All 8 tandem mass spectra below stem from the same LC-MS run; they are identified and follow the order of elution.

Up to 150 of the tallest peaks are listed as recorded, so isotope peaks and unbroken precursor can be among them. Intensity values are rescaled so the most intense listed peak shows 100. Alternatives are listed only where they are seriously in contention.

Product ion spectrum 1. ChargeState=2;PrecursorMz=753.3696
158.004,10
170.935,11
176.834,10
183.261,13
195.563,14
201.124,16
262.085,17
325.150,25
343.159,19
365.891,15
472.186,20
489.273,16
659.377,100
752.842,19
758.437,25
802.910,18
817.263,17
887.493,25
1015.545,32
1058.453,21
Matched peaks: 489.273 (y_4), 659.377 (y_6 +GI), 758.437 (y_7 +V), 887.493 (y_8 +E), 1015.545 (y_10 +GA), 343.159 (b_3 +EVN), 325.150 (b_3-H2O), 472.186 (b_4-H2O), 201.124 (a_2), 262.085 (internal NM[Oxidation])
Sequences that fit: {"EVNM[Oxidation]GAEVGIDLNK isolated at M+1": "probable, 90%"}

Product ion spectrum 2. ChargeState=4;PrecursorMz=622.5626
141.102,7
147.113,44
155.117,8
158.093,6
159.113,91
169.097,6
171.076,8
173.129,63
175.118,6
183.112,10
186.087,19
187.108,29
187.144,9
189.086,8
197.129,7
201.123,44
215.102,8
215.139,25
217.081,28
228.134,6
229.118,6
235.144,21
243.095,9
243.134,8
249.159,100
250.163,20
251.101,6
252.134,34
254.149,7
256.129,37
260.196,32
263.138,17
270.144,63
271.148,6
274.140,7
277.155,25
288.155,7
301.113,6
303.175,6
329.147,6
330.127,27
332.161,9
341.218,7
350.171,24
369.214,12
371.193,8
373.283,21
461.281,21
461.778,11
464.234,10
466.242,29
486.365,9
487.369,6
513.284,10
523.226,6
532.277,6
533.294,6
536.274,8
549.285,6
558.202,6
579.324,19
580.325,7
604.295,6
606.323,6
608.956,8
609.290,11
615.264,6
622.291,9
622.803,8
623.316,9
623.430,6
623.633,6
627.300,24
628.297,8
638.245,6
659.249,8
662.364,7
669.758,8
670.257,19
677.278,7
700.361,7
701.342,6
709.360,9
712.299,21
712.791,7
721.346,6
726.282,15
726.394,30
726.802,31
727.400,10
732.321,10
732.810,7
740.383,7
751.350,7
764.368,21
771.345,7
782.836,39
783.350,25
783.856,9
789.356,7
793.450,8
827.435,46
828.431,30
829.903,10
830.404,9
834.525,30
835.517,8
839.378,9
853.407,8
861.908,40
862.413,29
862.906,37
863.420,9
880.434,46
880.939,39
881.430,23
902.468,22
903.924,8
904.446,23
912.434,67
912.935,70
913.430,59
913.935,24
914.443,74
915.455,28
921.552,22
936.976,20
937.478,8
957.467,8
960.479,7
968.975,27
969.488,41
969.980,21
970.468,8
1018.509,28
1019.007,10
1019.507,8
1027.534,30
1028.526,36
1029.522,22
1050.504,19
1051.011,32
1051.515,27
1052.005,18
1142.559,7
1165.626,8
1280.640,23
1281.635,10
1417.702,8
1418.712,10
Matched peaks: 147.113 (y_1 +K), 260.196 (y_2 +L), 373.283 (y_3 +I), 187.144 (y_3^2), 486.365 (y_4 +L), 834.525 (y_7 +PNH), 921.552 (y_8 +S), 461.281 (y_8^2), 1165.626 (y_10 +ED), 1280.640 (y_11 +D), 1417.702 (y_12 +H), 709.360 (y_12^2), 861.908 (y_15^2 +GTM[Oxidation]), 912.434 (y_16^2 +T), 968.975 (y_17^2 +L), 1050.504 (y_18^2 +Y), 201.123 (b_2 +LS), 288.155 (b_3 +S), 783.350 (b_14^2), 700.361 (y_12-H2O^2), 853.407 (y_15-NH3^2), 880.434 (y_16-CH4SO^2), 903.924 (y_16-NH3^2), 936.976 (y_17-CH4SO^2), 1018.509 (y_18-CH4SO^2), 183.112 (b_2-H2O), 270.144 (b_3-H2O), 369.214 (b_4-H2O), 532.277 (b_5-H2O), 173.129 (a_2), 256.129 (internal SSV-H2O), 274.140 (internal SSV), 332.161 (internal SVY-H2O), 350.171 (internal SVY), 271.148 (b_3-H2O+i), 461.778 (y_8^2+i), 487.369 (y_4+i), 783.856 (b_14^2+i), 862.413 (y_15^2+i), 880.939 (y_16-CH4SO^2+i), 912.935 (y_16^2+i), 913.430 (y_16^2+2i), 913.935 (y_16^2+3i), 937.478 (y_17-CH4SO^2+i), 1019.007 (y_18-CH4SO^2+i), 1019.507 (y_18-CH4SO^2+2i), 1051.011 (y_18^2+i), 1051.515 (y_18^2+2i), 1281.635 (y_11+i), 1418.712 (y_12+i)
Sequences that fit: {"LSSVYLTGTM[Oxidation]HDEDSPNHLILK isolated at M+1": "secure, 99%"}

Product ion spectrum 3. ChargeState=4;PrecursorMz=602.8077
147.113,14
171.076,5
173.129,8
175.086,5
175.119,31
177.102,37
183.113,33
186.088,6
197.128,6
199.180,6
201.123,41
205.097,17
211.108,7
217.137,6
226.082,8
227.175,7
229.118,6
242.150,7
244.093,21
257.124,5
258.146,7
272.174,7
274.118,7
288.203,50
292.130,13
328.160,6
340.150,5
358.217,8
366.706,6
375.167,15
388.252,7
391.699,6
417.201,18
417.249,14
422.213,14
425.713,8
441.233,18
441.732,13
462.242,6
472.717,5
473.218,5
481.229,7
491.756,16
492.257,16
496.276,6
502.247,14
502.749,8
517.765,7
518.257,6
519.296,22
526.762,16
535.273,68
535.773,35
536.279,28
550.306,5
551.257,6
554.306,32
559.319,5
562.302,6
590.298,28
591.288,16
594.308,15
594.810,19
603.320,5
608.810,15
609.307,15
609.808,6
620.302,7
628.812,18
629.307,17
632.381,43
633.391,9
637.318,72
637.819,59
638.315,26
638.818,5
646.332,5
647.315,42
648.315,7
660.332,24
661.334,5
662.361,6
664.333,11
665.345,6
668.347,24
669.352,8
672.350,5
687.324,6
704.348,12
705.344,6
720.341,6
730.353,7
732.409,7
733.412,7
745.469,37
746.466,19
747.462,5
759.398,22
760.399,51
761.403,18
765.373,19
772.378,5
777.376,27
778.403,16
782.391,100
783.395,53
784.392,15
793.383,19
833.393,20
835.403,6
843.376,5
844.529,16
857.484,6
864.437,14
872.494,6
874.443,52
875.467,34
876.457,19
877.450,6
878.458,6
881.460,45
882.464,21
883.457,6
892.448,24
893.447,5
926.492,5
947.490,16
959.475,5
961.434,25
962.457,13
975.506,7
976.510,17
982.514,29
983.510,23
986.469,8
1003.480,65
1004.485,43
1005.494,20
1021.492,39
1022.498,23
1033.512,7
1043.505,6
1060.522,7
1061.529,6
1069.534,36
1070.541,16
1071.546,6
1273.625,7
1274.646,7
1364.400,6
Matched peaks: 175.119 (y_1 +R), 288.203 (y_2 +I), 417.249 (y_3 +E), 554.306 (y_4 +H), 668.347 (y_5 +N), 782.391 (y_6 +N), 391.699 (y_6^2), 881.460 (y_7 +V), 441.233 (y_7^2), 982.514 (y_8 +T), 491.756 (y_8^2), 1069.534 (y_9 +S), 535.273 (y_9^2), 608.810 (y_10^2 +F), 1273.625 (y_11 +G), 637.318 (y_11^2), 646.332 (y_17^3), 229.118 (b_2 +EV), 778.403 (b_7), 892.448 (b_8 +N), 1021.492 (b_9 +E), 664.333 (b_18^3), 765.373 (y_6-NH3), 864.437 (y_7-NH3), 526.762 (y_9-NH3^2), 628.812 (y_11-NH3^2), 211.108 (b_2-H2O), 340.150 (b_3-H2O), 590.298 (b_5-H2O), 647.315 (b_6-H2O), 760.399 (b_7-H2O), 874.443 (b_8-H2O), 1003.480 (b_9-H2O), 502.247 (b_9-H2O^2), 704.348 (b_13-H2O^2), 201.123 (a_2), 177.102 (internal GF-CO), 205.097 (internal GF), 226.082 (internal NE-H2O), 244.093 (internal NE), 274.118 (internal GFS-H2O), 292.130 (internal GFS), 328.160 (internal VNN), 422.213 (internal HGIN), 441.732 (y_7^2+i), 492.257 (y_8^2+i), 502.749 (b_9-H2O^2+i), 535.773 (y_9^2+i), 536.279 (y_9^2+2i), 609.307 (y_10^2+i), 609.808 (y_10^2+2i), 637.819 (y_11^2+i), 638.315 (y_11^2+2i), 638.818 (y_11^2+3i), 648.315 (b_6-H2O+i), 669.352 (y_5+i), 761.403 (b_7-H2O+i), 783.395 (y_6+i), 784.392 (y_6+2i), 882.464 (y_7+i), 893.447 (b_8+i), 983.510 (y_8+i), 1004.485 (b_9-H2O+i), 1005.494 (b_9-H2O+2i), 1022.498 (b_9+i), 1070.541 (y_9+i), 1071.546 (y_9+2i)
Sequences that fit: {"EVELHGINEIGFSTVNNHEIR isolated at M+1": "secure, 99%"}

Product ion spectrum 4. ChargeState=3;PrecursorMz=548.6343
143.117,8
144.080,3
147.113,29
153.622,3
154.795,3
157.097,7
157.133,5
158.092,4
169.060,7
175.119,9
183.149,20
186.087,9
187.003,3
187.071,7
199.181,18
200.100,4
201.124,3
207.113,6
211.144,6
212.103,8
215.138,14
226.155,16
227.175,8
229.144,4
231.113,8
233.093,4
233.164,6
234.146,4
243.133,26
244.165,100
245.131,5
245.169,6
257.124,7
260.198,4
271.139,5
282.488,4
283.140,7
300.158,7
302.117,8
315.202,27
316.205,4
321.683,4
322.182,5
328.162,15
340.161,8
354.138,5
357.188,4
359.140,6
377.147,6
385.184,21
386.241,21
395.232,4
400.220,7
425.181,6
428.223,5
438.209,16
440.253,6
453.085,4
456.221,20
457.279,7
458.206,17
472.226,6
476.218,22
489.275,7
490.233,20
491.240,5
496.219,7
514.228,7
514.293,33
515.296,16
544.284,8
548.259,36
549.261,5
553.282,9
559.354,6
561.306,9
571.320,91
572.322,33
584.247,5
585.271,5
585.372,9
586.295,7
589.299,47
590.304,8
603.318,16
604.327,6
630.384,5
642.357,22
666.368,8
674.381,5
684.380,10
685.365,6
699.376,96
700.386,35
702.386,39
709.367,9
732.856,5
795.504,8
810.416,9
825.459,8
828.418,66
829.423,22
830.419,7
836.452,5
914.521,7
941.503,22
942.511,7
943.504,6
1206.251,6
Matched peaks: 147.113 (y_1 +K), 244.165 (y_2 +P), 315.202 (y_3 +A), 386.241 (y_4 +A), 457.279 (y_5 +A), 229.144 (y_5^2), 514.293 (y_6 +G), 571.320 (y_7 +G), 642.357 (y_8 +A), 321.683 (y_8^2), 699.376 (y_9 +G), 828.418 (y_10 +E), 941.503 (y_11 +L), 157.097 (b_2 +VG), 476.218 (b_5 +STM), 589.299 (b_6 +I), 702.386 (b_7 +I), 226.155 (y_2-H2O), 440.253 (y_5-NH3), 810.416 (y_10-H2O), 458.206 (b_5-H2O), 684.380 (b_7-H2O), 561.306 (a_6), 169.060 (internal EG-H2O), 186.087 (internal GAG), 187.071 (internal EG), 199.181 (internal II-CO), 215.138 (internal LE-CO), 227.175 (internal II), 233.093 (internal TM), 243.133 (internal LE), 245.131 (internal MI), 257.124 (internal AGGA), 271.139 (internal GAAA), 300.158 (internal LEG), 377.147 (internal GSTM), 245.169 (y_2+i), 316.205 (y_3+i), 322.182 (y_8^2+i), 515.296 (y_6+i), 572.322 (y_7+i), 590.304 (b_6+i), 829.423 (y_10+i), 830.419 (y_10+2i), 942.511 (y_11+i)
Sequences that fit: {"VGSTMIILEGAGGAAAPK isolated at M+1": "secure, 99%"}

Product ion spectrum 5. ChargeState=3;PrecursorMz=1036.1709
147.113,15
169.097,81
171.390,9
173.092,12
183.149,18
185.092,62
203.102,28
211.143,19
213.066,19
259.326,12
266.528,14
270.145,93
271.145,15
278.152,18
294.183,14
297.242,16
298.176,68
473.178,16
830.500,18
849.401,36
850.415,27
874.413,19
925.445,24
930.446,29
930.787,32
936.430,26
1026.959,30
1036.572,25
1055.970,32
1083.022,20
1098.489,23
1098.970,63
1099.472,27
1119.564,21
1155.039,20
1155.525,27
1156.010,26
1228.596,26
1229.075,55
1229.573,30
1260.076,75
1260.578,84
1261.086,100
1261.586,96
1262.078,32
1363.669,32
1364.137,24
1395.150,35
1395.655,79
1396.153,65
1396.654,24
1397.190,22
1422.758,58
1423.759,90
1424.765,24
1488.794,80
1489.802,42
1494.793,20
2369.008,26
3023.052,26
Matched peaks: 147.113 (y_1 +K), 278.152 (y_2 +M), 849.401 (y_8), 936.430 (y_9 +S), 1098.489 (y_22^2), 1260.076 (y_25^2 +PLL), 203.102 (b_2 +TT), 1364.137 (b_28^2), 185.092 (b_2-H2O), 298.176 (b_3-H2O), 270.145 (internal PAT), 271.145 (internal PAT+i), 1260.578 (y_25^2+i), 1261.086 (y_25^2+2i), 1261.586 (y_25^2+3i)
Sequences that fit: {"TTIPATPLLSGVDSVSM[Oxidation]GGHETSPGSC[Carbamidomethyl]AVMK isolated at M+3": "probable, 90%"}

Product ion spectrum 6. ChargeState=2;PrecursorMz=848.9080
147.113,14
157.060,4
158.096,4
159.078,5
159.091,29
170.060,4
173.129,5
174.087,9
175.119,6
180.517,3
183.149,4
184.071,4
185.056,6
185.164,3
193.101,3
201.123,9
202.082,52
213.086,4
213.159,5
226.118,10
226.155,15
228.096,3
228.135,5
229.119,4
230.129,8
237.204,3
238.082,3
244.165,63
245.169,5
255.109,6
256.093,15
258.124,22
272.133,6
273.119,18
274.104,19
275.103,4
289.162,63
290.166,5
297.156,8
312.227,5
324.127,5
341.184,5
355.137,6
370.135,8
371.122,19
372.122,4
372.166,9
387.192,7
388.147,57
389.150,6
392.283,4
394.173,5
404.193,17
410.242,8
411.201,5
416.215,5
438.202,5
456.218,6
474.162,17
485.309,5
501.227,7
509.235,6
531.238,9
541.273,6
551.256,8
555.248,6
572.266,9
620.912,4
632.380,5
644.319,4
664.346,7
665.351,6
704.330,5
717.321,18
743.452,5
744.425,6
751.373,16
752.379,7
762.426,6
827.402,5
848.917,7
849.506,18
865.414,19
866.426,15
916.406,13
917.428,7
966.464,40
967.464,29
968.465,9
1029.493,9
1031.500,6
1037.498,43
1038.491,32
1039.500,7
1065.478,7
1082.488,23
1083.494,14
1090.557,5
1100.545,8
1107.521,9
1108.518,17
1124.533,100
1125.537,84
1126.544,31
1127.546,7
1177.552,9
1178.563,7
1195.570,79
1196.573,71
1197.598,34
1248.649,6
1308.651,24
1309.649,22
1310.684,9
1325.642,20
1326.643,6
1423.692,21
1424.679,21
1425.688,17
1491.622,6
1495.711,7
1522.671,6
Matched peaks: 175.119 (y_1 +R), 289.162 (y_2 +N), 404.193 (y_3 +D), 551.256 (y_4 +F), 664.346 (y_5 +L), 751.373 (y_6 +S), 865.414 (y_7 +N), 966.464 (y_8 +T), 1037.498 (y_9 +A), 1124.533 (y_10 +S), 1195.570 (y_11 +A), 1308.651 (y_12 +L), 1423.692 (y_13 +D), 202.082 (b_2 +NS), 273.119 (b_3 +A), 388.147 (b_4 +D), 501.227 (b_5 +L), 572.266 (b_6 +A), 272.133 (y_2-NH3), 1177.552 (y_11-H2O), 184.071 (b_2-H2O), 185.056 (b_2-NH3), 255.109 (b_3-H2O), 256.093 (b_3-NH3), 370.135 (b_4-H2O), 371.122 (b_4-NH3), 174.087 (a_2), 159.078 (internal SA), 173.129 (internal SL-CO), 201.123 (internal SL), 229.119 (internal DL), 274.104 (internal SAD), 416.215 (internal TNSL), 290.166 (y_2+i), 372.122 (b_4-NH3+i), 389.150 (b_4+i), 665.351 (y_5+i), 752.379 (y_6+i), 967.464 (y_8+i), 968.465 (y_8+2i), 1125.537 (y_10+i), 1126.544 (y_10+2i), 1127.546 (y_10+3i), 1178.563 (y_11-H2O+i), 1196.573 (y_11+i), 1309.649 (y_12+i)
Sequences that fit: {"NSADLASATNSLFDNR isolated at M+1": "probable, 90%"}

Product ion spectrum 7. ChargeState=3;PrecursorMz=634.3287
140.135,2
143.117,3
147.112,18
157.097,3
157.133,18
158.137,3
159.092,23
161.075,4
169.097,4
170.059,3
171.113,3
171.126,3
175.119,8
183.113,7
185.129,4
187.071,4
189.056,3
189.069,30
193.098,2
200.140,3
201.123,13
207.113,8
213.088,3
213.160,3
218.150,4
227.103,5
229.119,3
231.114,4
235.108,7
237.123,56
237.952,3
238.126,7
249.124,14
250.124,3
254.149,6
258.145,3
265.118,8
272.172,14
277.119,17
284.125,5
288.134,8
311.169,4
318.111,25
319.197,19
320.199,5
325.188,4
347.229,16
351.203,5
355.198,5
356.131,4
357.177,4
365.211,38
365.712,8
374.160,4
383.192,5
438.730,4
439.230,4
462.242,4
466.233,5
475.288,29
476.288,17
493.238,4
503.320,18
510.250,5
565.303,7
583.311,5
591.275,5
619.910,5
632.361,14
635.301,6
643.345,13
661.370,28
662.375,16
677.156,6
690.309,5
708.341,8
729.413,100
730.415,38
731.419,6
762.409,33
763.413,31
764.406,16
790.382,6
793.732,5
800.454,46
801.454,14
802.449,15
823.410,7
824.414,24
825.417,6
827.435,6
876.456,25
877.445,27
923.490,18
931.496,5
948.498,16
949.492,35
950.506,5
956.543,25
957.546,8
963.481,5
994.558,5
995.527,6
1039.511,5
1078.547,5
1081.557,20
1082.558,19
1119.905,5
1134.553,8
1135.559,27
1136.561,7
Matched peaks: 147.112 (y_1 +K), 347.229 (y_3 +TV), 503.320 (y_5 +GV), 632.361 (y_6 +E), 729.413 (y_7 +P), 365.211 (y_7^2), 800.454 (y_8 +A), 956.543 (y_10 +GV), 265.118 (b_2 +TY), 237.123 (a_2), 258.145 (internal GVT), 284.125 (internal PEG), 325.188 (internal GVAP), 383.192 (internal PEGV), 583.311 (internal PEGVTV), 238.126 (a_2+i), 365.712 (y_7^2+i), 730.415 (y_7+i), 731.419 (y_7+2i), 801.454 (y_8+i), 957.546 (y_10+i)
Sequences that fit: {"TYSSSLSFAGVAPEGVTVK isolated at M+1": "probable, 90%"}

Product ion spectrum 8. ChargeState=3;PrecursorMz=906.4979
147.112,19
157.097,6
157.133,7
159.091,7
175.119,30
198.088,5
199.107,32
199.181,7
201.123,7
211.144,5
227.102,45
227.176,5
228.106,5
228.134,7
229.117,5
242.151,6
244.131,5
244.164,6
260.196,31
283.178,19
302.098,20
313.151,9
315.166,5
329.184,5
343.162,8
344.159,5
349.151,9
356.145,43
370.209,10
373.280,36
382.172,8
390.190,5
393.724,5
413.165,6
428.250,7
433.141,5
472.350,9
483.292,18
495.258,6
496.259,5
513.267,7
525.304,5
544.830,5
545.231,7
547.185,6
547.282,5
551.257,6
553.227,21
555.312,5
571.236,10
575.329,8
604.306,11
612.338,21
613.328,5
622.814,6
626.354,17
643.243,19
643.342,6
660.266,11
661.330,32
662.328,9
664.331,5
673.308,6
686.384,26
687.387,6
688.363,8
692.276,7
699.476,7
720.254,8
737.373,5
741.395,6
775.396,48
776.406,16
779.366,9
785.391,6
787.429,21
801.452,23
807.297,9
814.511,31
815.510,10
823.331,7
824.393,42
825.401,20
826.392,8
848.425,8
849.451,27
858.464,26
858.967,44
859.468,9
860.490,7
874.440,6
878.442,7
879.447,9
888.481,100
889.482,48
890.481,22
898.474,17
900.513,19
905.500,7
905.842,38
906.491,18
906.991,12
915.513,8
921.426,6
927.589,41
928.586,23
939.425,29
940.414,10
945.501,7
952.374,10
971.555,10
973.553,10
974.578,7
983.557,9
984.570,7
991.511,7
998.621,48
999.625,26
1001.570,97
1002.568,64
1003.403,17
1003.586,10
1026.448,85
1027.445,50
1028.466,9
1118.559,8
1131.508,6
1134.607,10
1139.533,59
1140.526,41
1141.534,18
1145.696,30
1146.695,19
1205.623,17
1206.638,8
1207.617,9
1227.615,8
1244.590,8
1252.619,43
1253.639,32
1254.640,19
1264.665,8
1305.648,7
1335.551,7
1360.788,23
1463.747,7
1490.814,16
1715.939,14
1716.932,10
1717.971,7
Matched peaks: 147.112 (y_1 +K), 260.196 (y_2 +I), 373.280 (y_3 +I), 472.350 (y_4 +V), 699.476 (y_6 +NL), 814.511 (y_7 +D), 927.589 (y_8 +I), 998.621 (y_9 +A), 1145.696 (y_10 +F), 1360.788 (y_13 +GGT), 1715.939 (y_16 +PEE), 858.464 (y_16^2), 971.555 (y_18^2 +II), 370.209 (b_4), 483.292 (b_5 +I), 242.151 (b_5^2), 612.338 (b_6 +E), 775.396 (b_7 +Y), 888.481 (b_8 +I), 1001.570 (b_9 +I), 849.451 (y_16-H2O^2), 983.557 (b_9-H2O), 157.097 (a_2), 860.490 (a_8), 283.178 (internal PGK), 343.162 (internal IDN), 356.145 (internal PEE), 413.165 (internal PEEG), 428.250 (internal GKIE), 525.304 (internal PGKIE), 571.236 (internal PEEGGT), 688.363 (internal PGKIEY), 776.406 (b_7+i), 815.510 (y_7+i), 858.967 (y_16^2+i), 859.468 (y_16^2+2i), 889.482 (b_8+i), 890.481 (b_8+2i), 928.586 (y_8+i), 999.625 (y_9+i), 1002.568 (b_9+i), 1146.695 (y_10+i), 1716.932 (y_16+i)
Sequences that fit: {"SPGKIEYIIPEEGGTFAIDNLVIIK isolated at M+1": "secure, 99%"}

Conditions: Experimental condition: organism: Bdellovibrio bacteriovorus; material: cells; extract: whole cell extract; method: Q Exactive, HCD, 120 min gradient. The digestion used trypsin. Peptide fragmentation: HCD.